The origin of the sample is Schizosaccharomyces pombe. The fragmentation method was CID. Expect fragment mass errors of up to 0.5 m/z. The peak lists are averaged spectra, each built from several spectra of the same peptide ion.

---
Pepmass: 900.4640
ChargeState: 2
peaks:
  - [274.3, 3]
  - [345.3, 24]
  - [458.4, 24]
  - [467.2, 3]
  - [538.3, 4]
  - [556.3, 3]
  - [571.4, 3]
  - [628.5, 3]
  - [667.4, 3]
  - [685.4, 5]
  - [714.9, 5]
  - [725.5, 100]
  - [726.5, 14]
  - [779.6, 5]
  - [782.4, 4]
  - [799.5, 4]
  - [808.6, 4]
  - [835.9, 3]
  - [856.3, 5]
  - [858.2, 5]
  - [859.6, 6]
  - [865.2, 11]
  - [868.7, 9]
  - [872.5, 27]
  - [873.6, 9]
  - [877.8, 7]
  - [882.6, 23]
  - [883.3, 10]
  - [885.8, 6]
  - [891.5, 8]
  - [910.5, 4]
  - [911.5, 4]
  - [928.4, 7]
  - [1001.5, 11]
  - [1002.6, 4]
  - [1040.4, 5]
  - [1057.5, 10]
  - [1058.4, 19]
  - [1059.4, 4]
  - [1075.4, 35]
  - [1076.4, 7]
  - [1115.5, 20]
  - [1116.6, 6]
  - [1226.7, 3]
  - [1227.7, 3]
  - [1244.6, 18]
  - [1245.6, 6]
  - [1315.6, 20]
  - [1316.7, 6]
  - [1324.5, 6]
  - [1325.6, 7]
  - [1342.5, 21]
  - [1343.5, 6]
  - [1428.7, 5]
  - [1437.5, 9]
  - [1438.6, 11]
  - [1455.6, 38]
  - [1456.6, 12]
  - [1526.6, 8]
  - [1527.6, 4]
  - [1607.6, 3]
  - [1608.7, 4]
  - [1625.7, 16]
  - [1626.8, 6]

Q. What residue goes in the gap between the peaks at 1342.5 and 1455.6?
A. For a gap of 113.1, the match is leucine or isoleucine (L/I), with residue mass 113.1.

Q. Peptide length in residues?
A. Length: 16 residues.

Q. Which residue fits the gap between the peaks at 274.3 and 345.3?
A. That is a gap of 71.0, so it matches alanine (A) (residue mass 71.0).

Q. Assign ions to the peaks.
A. [(274.3, "y2+"), (345.3, "y3+"), (458.4, "y4+"), (571.4, "y5+"), (628.5, "y6+"), (725.5, "y7+"), (872.5, "y8+"), (1001.5, "y9+"), (1115.5, "y10+"), (1244.6, "y11+"), (1315.6, "y12+"), (1428.7, "y13+"), (714.9, "y13++"), (779.6, "y14++"), (835.9, "y15++"), (556.3, "b5+"), (685.4, "b6+"), (799.5, "b7+"), (928.4, "b8+"), (1075.4, "b9+"), (1342.5, "b12+"), (1455.6, "b13+"), (1526.6, "b14+"), (1625.7, "b15+"), (1226.7, "y11-H2O+"), (467.2, "b4-H2O+"), (538.3, "b5-H2O+"), (667.4, "b6-H2O+"), (782.4, "b7-NH3+"), (910.5, "b8-H2O+"), (1057.5, "b9-H2O+"), (1058.4, "b9-NH3+"), (1324.5, "b12-H2O+"), (1325.6, "b12-NH3+"), (1437.5, "b13-H2O+"), (1438.6, "b13-NH3+"), (1607.6, "b15-H2O+"), (1608.7, "b15-NH3+"), (891.5, "prec-H2O++"), (726.5, "y7+ isotope"), (873.6, "y8+ isotope"), (1002.6, "y9+ isotope"), (1059.4, "b9-NH3+ isotope"), (1076.4, "b9+ isotope"), (1116.6, "y10+ isotope"), (1227.7, "y11-H2O+ isotope"), (1245.6, "y11+ isotope"), (1316.7, "y12+ isotope"), (1343.5, "b12+ isotope"), (1456.6, "b13+ isotope"), (1527.6, "b14+ isotope"), (1626.8, "b15+ isotope")]

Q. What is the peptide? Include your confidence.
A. ELEIAENEM(ox)PGLIAVR [very high, 99%]